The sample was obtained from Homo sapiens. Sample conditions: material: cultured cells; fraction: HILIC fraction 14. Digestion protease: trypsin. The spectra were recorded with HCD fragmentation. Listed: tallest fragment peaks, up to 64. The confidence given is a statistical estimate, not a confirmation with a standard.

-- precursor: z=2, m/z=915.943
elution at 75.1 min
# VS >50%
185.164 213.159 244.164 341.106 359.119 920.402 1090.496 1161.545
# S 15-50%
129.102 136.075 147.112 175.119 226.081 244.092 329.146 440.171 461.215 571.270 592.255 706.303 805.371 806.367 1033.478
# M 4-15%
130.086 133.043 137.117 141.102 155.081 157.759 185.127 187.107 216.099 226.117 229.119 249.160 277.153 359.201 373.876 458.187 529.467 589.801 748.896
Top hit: LVENDVAGIDVNMGC[+57.0215]PK
How sure: 99%
Could also be: nothing close
Elemental formula: C76H127N21O27S2
Calculated mass: 1829.8652 Da
Matched intensity: 78%
Source protein: tRNA-dihydrouridine(20) synthase [NAD(P)+]-like (DUS2, Q9NX74)
Location: 102-118
Species: Homo sapiens
Fragment annotation: 147.11 -> y1+, 244.16 -> y2+, 461.22 -> y4+, 592.26 -> y5+, 706.30 -> y6+, 805.37 -> y7+, 920.40 -> y8+, 1033.48 -> y9+, 1090.50 -> y10+, 1161.55 -> y11+, 213.16 -> b2+, 571.27 -> b5+, 129.10 -> y1-H2O+, 130.09 -> y1-NH3+, 185.16 -> a2+, 216.10 -> int. EN-CO, 226.08 -> int. EN-H2O, 229.12 -> int. VE, 244.09 -> int. EN, 329.15 -> int. NDV, 341.11 -> int. END-H2O, 359.12 -> int. END, 458.19 -> int. VEND, 133.04 -> immonium C(cam)